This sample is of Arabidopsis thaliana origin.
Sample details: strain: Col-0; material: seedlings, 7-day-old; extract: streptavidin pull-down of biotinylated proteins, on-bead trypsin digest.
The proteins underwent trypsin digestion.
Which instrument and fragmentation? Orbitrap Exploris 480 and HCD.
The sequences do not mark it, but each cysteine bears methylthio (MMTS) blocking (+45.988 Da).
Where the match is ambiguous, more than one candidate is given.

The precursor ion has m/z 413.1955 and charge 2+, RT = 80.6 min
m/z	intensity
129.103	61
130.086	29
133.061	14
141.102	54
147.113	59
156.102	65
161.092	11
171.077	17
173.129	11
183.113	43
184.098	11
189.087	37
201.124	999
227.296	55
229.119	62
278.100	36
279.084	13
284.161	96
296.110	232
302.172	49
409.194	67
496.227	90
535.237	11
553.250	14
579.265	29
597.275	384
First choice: DITSLCK
Confidence: 98%
Runners-up: none close
Mods: only the fixed ones | Formula: C33H60N8O12S2 | Monoisotopic mass: 824.3772 Da | Mass error: -0.9 ppm | Matched intensity: 85%
Peak annotations:
m/z 129.103: y1-H2O
m/z 130.086: y1-NH3
m/z 147.113: y1
m/z 161.092: internal TS-CO
m/z 171.077: internal TS-H2O
m/z 189.087: internal TS
m/z 201.124: a2
m/z 229.119: b2
m/z 278.100: y2-H2O
m/z 279.084: y2-NH3
m/z 296.110: y2
m/z 302.172: a3
m/z 409.194: y3
m/z 496.227: y4
m/z 579.265: y5-H2O
m/z 597.275: y5